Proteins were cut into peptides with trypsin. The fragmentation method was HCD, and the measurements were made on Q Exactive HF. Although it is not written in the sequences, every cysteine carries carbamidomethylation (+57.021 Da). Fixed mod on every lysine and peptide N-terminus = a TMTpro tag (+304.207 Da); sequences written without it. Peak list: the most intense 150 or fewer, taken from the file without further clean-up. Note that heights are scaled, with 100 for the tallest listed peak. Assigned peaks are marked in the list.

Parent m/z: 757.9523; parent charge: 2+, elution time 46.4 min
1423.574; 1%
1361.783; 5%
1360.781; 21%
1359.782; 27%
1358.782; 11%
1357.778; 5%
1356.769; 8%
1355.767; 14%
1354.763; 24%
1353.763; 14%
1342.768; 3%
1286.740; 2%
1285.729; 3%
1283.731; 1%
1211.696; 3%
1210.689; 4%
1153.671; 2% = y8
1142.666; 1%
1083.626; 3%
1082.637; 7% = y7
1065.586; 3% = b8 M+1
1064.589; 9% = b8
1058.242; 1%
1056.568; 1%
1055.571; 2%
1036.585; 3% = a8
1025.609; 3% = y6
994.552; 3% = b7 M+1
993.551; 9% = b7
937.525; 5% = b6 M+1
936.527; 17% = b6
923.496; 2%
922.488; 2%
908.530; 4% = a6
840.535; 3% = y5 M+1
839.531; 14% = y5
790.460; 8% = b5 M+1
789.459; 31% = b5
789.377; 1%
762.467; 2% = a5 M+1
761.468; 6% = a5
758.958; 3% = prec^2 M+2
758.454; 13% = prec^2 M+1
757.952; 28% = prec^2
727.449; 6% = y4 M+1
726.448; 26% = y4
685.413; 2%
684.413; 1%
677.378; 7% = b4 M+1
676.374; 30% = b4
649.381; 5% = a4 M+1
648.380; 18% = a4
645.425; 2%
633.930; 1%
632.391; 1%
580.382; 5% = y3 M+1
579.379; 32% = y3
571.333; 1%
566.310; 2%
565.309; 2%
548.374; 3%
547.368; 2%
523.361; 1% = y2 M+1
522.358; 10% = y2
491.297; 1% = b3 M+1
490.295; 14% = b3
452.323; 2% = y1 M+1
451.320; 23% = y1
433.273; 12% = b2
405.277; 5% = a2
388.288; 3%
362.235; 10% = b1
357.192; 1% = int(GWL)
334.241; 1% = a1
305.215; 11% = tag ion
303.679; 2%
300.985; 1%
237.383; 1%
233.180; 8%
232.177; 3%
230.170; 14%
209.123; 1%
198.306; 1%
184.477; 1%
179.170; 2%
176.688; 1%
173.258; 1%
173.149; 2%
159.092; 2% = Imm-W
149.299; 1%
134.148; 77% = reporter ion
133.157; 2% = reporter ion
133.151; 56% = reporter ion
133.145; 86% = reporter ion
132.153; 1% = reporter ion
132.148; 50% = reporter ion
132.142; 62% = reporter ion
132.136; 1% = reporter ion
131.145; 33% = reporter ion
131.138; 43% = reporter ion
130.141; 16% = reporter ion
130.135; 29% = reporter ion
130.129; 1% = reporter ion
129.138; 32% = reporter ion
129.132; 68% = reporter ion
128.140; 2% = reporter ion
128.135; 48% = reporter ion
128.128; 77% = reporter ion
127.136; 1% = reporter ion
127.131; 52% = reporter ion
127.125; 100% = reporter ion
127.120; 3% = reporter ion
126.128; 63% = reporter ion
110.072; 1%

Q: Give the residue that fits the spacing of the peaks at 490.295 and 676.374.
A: Between the peaks lies a gap of 186.079, matching tryptophan (W), for which the residue mass is 186.079.

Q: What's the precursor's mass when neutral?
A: 1513.890 Da [(m/z − 1.00728) × 2].

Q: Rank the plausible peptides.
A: GAGWLFGAK (99%)